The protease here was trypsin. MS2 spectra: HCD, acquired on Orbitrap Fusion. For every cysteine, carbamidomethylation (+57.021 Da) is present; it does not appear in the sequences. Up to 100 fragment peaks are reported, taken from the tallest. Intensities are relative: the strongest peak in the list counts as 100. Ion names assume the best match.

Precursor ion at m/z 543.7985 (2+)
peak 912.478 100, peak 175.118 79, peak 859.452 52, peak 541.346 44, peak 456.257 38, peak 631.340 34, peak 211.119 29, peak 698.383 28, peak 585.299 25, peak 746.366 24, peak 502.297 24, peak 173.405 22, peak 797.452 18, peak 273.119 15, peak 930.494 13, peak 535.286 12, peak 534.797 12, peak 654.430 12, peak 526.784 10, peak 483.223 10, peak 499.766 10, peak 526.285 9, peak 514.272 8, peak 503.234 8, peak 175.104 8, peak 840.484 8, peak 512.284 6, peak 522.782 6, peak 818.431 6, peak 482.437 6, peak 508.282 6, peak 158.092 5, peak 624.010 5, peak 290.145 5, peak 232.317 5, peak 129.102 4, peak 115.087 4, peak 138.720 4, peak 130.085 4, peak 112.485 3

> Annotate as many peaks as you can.
175.12 = y1, 290.15 = y2, 502.30 = y4, 631.34 = y5, 746.37 = y6, 859.45 = y7, 508.28 = y8(2+), 456.26 = b4, 585.30 = b5, 698.38 = b6, 797.45 = b7, 912.48 = b8, 158.09 = y1-17, 273.12 = y2-17, 499.77 = y8-17(2+), 211.12 = b2-17, 534.80 = parent-18(2+), 535.29 = parent-17(2+)

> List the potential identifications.
ARLDELVDR (high)

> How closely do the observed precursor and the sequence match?
A theoretical m/z of 543.7987 puts the error at -0.4 ppm.

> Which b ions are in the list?
b4, b5, b6, b7 and b8.